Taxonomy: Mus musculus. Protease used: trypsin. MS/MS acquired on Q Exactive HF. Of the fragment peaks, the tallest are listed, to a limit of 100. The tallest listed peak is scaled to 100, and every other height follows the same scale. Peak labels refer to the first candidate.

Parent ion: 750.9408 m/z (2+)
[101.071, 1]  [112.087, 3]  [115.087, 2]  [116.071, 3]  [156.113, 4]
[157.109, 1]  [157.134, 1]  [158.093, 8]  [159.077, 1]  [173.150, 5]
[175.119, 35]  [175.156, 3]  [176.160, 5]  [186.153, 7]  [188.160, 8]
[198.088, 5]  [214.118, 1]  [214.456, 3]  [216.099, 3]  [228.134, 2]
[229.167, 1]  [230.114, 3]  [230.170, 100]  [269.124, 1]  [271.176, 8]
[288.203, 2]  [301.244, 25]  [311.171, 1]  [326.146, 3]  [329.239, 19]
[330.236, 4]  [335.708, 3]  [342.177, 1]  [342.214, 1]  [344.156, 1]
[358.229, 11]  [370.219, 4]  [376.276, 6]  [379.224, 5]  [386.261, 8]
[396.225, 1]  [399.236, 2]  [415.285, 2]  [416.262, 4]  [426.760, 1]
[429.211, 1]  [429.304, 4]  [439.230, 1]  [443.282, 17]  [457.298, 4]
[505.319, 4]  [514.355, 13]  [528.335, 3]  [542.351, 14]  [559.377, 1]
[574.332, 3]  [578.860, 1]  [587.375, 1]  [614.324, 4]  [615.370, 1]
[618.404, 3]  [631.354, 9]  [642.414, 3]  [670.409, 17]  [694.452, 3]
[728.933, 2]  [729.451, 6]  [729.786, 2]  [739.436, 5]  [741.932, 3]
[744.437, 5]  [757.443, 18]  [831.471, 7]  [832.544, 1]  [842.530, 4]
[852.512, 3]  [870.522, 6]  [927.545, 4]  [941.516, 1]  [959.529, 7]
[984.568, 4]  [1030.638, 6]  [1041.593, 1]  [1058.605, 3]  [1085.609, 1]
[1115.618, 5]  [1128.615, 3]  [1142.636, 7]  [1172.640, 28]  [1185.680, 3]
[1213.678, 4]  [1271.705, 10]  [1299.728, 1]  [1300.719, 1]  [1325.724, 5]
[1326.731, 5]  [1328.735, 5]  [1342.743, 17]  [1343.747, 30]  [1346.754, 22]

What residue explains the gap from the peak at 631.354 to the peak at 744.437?
Observed difference: 113.083. Matching residue: leucine or isoleucine (L/I). Residue mass: 113.084.

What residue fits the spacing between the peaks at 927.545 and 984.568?
The step is 57.023; glycine (G) has residue mass 57.021 and matches it.

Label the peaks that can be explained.
175.12: y1+
288.20: y2+
416.26: y4+
574.33: y6+
631.35: y7+
744.44: y8+
831.47: y9+
959.53: y10+
1058.61: y11+
1115.62: y12+
1172.64: y13+
329.24: b1+
386.26: b2+
443.28: b3+
542.35: b4+
670.41: b5+
757.44: b6+
870.52: b7+
927.55: b8+
984.57: b9+
1085.61: b10+
1142.64: b11+
1213.68: b12+
157.11: y1-H2O+
158.09: y1-NH3+
271.18: y2-NH3+
342.21: y3-NH3+
399.24: y4-NH3+
614.32: y7-NH3+
941.52: y10-H2O+
739.44: b6-H2O+
852.51: b7-H2O+
301.24: a1+
415.29: a3+
514.36: a4+
642.41: a5+
729.45: a6+
842.53: a7+
1185.68: a12+
741.93: prec-H2O++
159.08: internal-GT
198.09: internal-QS-H2O
214.12: internal-GGV
216.10: internal-QS
228.13: internal-VQ
230.11: internal-TGA
342.18: internal-GGVQ
101.07: immonium Q
112.09: immonium R-NH3
230.17: cleaved tag

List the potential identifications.
[+229.1629]-VGGVQSLGGTGALR
Probability: 99%
Could also be: none
Another precursor seems to contribute: [+229.1629]-QVASM[+15.9949]TK[+229.1629]PTTIIEK[+229.1629] (3+), giving y1+ 376.28, b2+ 457.30, y2+ 505.32, b3+ 528.34, b4+ 615.37, y3+ 618.40, y7+ 1030.64